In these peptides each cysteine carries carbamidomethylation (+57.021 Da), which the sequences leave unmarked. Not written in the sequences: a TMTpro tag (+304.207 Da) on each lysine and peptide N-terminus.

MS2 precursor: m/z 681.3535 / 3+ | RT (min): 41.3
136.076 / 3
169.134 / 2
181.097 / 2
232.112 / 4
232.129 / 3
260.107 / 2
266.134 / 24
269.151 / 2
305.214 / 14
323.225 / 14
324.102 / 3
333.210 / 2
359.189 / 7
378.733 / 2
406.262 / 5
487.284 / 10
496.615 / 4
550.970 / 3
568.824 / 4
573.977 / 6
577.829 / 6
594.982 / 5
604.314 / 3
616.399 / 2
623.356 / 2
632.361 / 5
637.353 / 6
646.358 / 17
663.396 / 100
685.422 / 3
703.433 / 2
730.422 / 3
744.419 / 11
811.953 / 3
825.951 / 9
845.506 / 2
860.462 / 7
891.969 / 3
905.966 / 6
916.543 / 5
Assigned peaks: 232.129 [y2 +VN]; 406.262 [b1 +T]; 616.399 [b3 +PL]; 703.433 [b4 +S]; 845.506 [b6 +AA]; 916.543 [b7 +A]; 577.829 [b9^2+ +HT]; 646.358 [b10^2+ +H]; 744.419 [b12^2+ +PV]; 825.951 [b13^2+ +Y]; 905.966 [b14^2+ +C]; 685.422 [b4-18]; 568.824 [b9-18^2+]; 637.353 [b10-18^2+]; 136.076 [imm. Y]; 305.214 [tag ion]
First choice: TPLSAAAHTHPVYCVN - almost certain, 99%
Mods: only the fixed ones; Elemental formula: C84[13C]7H141N23[15N]2O26S; Theoretical neutral mass: 2041.0376 Da; Bond coverage: 10 of 15; Precursor neutral mass: 2041.039 Da; Termini: one end was not made by the enzyme

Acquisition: Taxonomy: Mus musculus. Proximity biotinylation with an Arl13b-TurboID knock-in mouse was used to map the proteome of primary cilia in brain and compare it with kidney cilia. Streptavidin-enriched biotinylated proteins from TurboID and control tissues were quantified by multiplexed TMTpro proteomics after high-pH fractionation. Experimental condition: extract: streptavidin-enriched biotinylated proteins; fraction: fraction 7. Proteolytic enzyme: trypsin. Fragmentation | HCD.